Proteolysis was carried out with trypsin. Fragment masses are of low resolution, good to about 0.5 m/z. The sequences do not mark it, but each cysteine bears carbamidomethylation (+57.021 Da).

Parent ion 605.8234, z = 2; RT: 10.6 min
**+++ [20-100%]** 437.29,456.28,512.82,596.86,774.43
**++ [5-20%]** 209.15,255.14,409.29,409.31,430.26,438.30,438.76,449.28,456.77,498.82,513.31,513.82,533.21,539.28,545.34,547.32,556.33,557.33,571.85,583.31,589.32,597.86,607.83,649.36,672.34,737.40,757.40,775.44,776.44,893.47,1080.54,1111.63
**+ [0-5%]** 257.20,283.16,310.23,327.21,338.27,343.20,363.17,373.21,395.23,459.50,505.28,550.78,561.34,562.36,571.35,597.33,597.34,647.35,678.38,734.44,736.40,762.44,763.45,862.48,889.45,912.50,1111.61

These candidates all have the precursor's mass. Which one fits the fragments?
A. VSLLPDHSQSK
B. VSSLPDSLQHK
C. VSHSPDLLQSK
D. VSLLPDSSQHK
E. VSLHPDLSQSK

E, which is VSLHPDLSQSK.

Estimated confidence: 0.99
Fragment annotation:
409.29: a(4)
437.29: b(4)
438.30: b(4) isotope
449.28: y(4)
456.28: y(8) 2+
512.82: y(9) 2+
545.34: y(5)-NH3
547.32: y(10)-H2O 2+
556.33: y(10) 2+
596.86: parent-H2O 2+
649.36: b(6)
757.40: y(7)-NH3
762.44: b(7)
774.43: y(7)
775.44: y(7) isotope
893.47: y(8)-H2O
1111.63: y(10)